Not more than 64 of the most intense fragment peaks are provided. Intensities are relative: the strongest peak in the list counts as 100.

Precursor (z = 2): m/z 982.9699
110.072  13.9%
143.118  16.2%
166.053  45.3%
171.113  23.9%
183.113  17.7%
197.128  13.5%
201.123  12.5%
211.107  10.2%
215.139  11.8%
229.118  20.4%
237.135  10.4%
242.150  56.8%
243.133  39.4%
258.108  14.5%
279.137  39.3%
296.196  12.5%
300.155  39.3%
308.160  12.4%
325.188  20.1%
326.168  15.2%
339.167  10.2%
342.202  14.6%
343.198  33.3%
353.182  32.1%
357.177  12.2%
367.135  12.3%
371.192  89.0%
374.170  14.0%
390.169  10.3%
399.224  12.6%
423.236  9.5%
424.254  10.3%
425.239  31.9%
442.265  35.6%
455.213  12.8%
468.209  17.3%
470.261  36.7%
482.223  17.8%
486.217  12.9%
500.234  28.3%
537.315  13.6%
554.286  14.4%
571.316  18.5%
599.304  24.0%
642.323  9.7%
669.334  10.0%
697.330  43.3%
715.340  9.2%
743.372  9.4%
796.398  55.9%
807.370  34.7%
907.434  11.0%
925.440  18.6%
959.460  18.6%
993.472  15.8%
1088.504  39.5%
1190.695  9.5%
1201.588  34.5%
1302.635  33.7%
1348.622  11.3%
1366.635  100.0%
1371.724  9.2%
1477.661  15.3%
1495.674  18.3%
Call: AGLEVEPFESVHVYELM[Oxidation]
ID confidence: 0.99
Other contenders: none close
Calculated monoisotopic mass: 1963.9237 Da
Explained intensity: 55%
Backbone bonds with an ion: 8 of 16
Protein's organism: Homo sapiens
Measured neutral mass: 1963.925 Da
Labelled peaks: 1366.635 y11, 371.192 b4, 242.150 b3, 166.053 y1, 697.330 internal PFESVH, 300.155 internal GLE, 279.137 y2, 470.261 b5, 442.265 a5, 807.370 y6, 1302.635 y11-CH4SO, 343.198 a4, 353.182 b4-H2O, 599.304 b6, 1495.674 y12, 993.472 y8, 1477.661 y12-H2O, 342.202 internal LEV, 374.170 internal EPF, 110.072 H immonium, 455.213 internal EVEP, 399.224 internal GLEV, 215.139 y2-CH4SO, 1348.622 y11-H2O, 390.169 y3-H2O, 423.236 internal SVHV, 743.372 y6-CH4SO

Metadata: The sample under study is from Homo sapiens. Fragmentation used: HCD.